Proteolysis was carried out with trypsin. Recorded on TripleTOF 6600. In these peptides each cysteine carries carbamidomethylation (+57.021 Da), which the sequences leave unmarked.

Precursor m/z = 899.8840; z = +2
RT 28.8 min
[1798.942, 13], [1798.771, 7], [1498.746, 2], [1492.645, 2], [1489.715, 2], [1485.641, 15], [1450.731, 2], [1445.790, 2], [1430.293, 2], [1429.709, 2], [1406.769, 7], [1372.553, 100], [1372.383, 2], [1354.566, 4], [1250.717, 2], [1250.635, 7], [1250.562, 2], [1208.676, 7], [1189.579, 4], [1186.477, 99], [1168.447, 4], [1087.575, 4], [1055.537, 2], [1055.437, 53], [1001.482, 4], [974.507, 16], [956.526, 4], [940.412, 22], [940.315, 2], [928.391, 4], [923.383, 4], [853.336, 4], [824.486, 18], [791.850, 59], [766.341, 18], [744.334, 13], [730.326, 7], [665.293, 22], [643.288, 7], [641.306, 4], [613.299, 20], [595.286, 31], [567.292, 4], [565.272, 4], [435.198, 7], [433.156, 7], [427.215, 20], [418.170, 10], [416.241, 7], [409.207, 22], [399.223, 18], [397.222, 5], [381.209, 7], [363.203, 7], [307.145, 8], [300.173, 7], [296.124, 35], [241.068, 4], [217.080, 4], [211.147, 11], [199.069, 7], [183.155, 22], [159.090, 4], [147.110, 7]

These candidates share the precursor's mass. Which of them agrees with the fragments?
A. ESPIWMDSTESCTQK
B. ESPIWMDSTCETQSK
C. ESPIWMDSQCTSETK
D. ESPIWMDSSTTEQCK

Selected: D, ESPIWMDSSTTEQCK.

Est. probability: 0.99
Marked peaks: 1372.553 (y11), 1186.477 (y10), 791.850 (y13^2), 1055.437 (y9), 296.124 (b3-18), 595.286 (b5-18), 409.207 (b4-18), 665.293 (y5), 940.412 (y8), 427.215 (b4), 613.299 (b5), 399.223 (a4), 766.341 (y6), 1485.641 (y12), 744.334 (b6), 211.147 (PI internal), 418.170 (y3-17), 307.145 (y2), 147.110 (y1), 199.069 (b2-18), 300.173 (IW internal), 433.156 (WMD internal), 435.198 (y3), 643.288 (PIWMD internal), 730.326 (PIWMDS internal), 1798.771 (p), 397.222 (PIW internal), 159.090 (Imm-W), 217.080 (b2), 923.383 (y8-17), 928.391 (b8-18), 1168.447 (y10-18), 1354.566 (y11-18), 1492.645 (b13)